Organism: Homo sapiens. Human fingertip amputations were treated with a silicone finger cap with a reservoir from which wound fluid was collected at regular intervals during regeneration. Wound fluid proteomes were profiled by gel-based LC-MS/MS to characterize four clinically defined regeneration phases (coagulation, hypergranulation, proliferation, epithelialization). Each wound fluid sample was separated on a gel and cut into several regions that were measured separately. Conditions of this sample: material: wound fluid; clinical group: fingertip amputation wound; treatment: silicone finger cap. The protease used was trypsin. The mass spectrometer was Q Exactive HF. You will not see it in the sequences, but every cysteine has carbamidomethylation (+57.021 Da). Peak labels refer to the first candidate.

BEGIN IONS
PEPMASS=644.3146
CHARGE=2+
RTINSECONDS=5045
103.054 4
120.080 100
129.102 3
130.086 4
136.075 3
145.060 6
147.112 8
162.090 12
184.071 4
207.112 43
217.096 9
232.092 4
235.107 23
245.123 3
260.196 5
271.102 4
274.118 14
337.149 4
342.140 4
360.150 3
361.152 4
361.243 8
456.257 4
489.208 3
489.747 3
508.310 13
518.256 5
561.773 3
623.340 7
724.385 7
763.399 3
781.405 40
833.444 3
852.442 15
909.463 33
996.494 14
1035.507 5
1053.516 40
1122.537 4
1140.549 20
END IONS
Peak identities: {"imm(F)": 120.080, "y1-H2O": 129.102, "y1-NH3": 130.086, "int. SG": 145.060, "y1": 147.112, "a2": 207.112, "b2-H2O": 217.096, "int. SGS": 232.092, "b2": 235.107, "y2": 260.196, "b3-H2O": 274.118, "b4-H2O": 361.152, "y3": 361.243, "b6-H2O": 489.208, "y10-H2O^2": 489.747, "y4": 508.310, "y11-H2O^2": 518.256, "y12-H2O^2": 561.773, "y5": 623.340, "y6": 724.385, "y7-H2O": 763.399, "y7": 781.405, "y8": 852.442, "y9": 909.463, "y10": 996.494, "y11-H2O": 1035.507, "y11": 1053.516, "y12-H2O": 1122.537, "y12": 1140.549}
Putative peptide: FSGSGAGTDFTLK (0.99)
Mods: none
Chemical formula: C57H86N14O20
Theoretical neutral mass: 1286.6143 Da
Matched intensity: 90%
Bonds covered: 12 of 12
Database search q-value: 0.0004